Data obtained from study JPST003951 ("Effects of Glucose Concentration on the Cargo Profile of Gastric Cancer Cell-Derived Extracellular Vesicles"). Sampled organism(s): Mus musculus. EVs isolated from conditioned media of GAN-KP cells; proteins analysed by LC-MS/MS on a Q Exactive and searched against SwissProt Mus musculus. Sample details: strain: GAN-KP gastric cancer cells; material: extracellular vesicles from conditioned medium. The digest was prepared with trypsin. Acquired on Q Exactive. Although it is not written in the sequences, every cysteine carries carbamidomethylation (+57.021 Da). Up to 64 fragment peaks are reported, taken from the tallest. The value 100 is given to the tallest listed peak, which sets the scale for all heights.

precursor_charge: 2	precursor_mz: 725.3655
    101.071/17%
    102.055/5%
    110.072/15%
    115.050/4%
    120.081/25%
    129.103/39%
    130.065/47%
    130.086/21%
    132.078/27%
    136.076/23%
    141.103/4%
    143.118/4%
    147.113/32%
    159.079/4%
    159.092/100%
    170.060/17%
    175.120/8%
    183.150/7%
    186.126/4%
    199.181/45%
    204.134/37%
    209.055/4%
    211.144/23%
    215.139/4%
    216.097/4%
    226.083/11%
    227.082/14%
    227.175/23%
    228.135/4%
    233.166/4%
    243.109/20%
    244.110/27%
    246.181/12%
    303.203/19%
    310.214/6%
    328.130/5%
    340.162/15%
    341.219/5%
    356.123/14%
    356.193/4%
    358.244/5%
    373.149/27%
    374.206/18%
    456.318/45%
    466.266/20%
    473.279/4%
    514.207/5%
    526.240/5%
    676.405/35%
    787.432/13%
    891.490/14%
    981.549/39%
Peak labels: 101.071 Q immonium; 102.055 E immonium; 129.103 y1-H2O; 130.086 y1-NH3; 136.076 Y immonium; 147.113 y1; 159.092 W immonium; 186.126 y2-H2O; 204.134 y2; 244.110 b2; 303.203 y3; 373.149 b3; 374.206 internal PIY; 466.266 y4; 473.279 internal PIYV; 676.405 y6; 787.432 y7-NH3; 891.490 y8
ID: WGEWSQPIYVGK
Conf.: almost certain, 99%
Calculated monoisotopic mass: 1448.7089 Da | Precursor mass error: +5.2 ppm | Bonds covered: 8 of 11 | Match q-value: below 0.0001 | From protein: Interleukin-5 receptor subunit alpha (Il5ra, P21183) | Residues: 319-330 | Observed mass: 1448.716 Da